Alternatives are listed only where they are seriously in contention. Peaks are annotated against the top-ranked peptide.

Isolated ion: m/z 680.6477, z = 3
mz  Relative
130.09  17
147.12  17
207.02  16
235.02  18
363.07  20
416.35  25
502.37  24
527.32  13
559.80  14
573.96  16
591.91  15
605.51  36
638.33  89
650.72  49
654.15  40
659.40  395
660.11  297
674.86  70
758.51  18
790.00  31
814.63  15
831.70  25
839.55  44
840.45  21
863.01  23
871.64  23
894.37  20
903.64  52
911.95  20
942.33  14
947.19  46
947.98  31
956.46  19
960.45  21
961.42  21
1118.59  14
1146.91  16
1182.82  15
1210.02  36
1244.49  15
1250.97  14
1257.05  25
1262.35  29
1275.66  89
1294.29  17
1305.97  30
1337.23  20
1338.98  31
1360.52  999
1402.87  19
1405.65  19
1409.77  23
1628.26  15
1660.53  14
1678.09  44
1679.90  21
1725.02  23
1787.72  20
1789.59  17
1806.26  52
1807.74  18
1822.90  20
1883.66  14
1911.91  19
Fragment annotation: 502.37 [y4] | 831.70 [y7] | 416.35 [y7^2] | 1275.66 [y10] | 638.33 [y10^2] | 790.00 [y12^2] | 1678.09 [y13] | 1806.26 [y14] | 947.19 [y15^2] | 605.51 [b9^2] | 1338.98 [b10] | 1409.77 [b11] | 1822.90 [b14]
Call: M[+15.9949]SQVM[+15.9949]REWEEAERQAK [0.99]
PTMs: oxidation on M1 and oxidation on M5; Monoisotopic mass: 2038.9201 Da; Mass error: +0.6 ppm; Cleavages seen: 10 of 15; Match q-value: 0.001; Neutral mass: 2038.921 Da

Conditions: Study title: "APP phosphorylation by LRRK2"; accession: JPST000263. The sample was taken from Homo sapiens. The sample: material: recombinant APP751 protein, in vitro kinase reaction; treatment: LRRK2 wild-type full-length kinase assay; extract: in-gel digest (SDS-PAGE). The protease here was trypsin. Instrument = Orbitrap Fusion. Fragment m/z values are accurate only to about 0.5.